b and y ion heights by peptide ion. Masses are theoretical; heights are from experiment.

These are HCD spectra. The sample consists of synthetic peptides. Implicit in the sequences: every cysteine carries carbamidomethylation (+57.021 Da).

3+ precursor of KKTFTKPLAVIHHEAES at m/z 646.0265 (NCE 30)
106.050 18% <y1>
129.102 100% <b2++>
235.092 5% <y2>
257.197 24% <b2>
306.130 2% <y3>
358.245 4% <b3>
367.732 5% <b6++>
416.258 4% <b7++>
435.172 2% <y4>
461.225 1% <y8++>
472.800 12% <b8++>
496.743 4% <y9++>
505.313 3% <b4>
508.319 10% <b9++>
557.853 10% <b10++>
572.231 12% <y5>
601.812 16% <y11++>
606.361 9% <b5>
614.395 5% <b11++>
665.859 3% <y12++>
682.924 12% <b12++>
709.290 16% <y6>
716.383 4% <y13++>
734.456 18% <b6>
751.454 7% <b13++>
789.917 6% <y14++>
815.975 14% <b14++>
822.374 13% <y7>
840.441 34% <y15++>
851.494 14% <b15++>
904.489 26% <y16++>
916.015 7% <b16++>
921.442 11% <y8>
992.480 14% <y9>
1105.564 4% <y10>
1202.616 13% <y11>

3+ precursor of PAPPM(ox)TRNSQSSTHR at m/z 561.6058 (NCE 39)
169.097 55% <b2>
175.119 72% <y1>
500.258 24% <y4>
536.766 18% <y9++>
587.290 44% <y5>
660.807 18% <y11++>
709.334 100% <y12++>
757.860 49% <y13++>
793.379 20% <y14++>
916.423 21% <y8>

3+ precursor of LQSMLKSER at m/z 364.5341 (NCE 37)
175.119 100% <y1>
242.150 8% <b2>
260.148 6% <y4++>
304.162 10% <y2>
316.690 6% <y5++>
329.182 3% <b3>
382.210 2% <y6++>
391.194 85% <y3>
425.726 3% <y7++>
519.289 95% <y4>
632.373 61% <y5>
763.413 16% <y6>
850.445 9% <y7>